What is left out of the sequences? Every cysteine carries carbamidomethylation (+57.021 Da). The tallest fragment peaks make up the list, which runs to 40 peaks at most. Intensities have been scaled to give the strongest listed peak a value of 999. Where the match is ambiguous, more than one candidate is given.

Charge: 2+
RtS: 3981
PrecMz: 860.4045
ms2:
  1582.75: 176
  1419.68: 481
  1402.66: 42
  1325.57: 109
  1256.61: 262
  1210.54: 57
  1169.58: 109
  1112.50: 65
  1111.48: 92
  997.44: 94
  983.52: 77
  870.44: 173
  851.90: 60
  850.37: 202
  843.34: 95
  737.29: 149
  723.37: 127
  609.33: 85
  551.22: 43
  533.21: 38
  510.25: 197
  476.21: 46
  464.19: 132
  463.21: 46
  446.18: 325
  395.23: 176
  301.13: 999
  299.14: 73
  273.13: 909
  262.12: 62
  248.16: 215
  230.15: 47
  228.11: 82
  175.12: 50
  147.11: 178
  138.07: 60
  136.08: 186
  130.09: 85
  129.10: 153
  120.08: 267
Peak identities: 147.11 y1 +K; 248.16 y2 +T; 395.23 y3 +F; 510.25 y4 +D; 609.33 y5 +V; 723.37 y6 +N; 870.44 y7 +F; 983.52 y8 +I; 1169.58 y10 +GE; 1256.61 y11 +S; 1419.68 y12 +Y; 1582.75 y13 +Y; 301.13 b2 +HY; 464.19 b3 +Y; 551.22 b4 +S; 737.29 b6 +GE; 850.37 b7 +I; 997.44 b8 +F; 1111.48 b9 +N; 1210.54 b10 +V; 1325.57 b11 +D; 129.10 y1-H2O; 130.09 y1-NH3; 230.15 y2-H2O; 446.18 b3-H2O; 533.21 b4-H2O; 273.13 a2; 262.12 internal FN; 476.21 internal FNVD; 120.08 imm. F; 136.08 imm. Y
Best hit: HYYSGEIFNVDFTK
Confidence: 99%
Next best: none
Monoisotopic mass: 1718.7940 Da; Protein: Serpin domain-containing protein (LOC127368456, A0A8C4H2Q1); Order not fixed by the main ion series: G5-E6

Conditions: The sample comes from Dicentrarchus labrax. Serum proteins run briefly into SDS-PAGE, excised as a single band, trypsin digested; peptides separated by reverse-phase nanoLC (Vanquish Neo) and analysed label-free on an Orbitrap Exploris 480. Sample conditions: material: blood serum. Proteins were digested with trypsin. MS instrument: Orbitrap Exploris 480.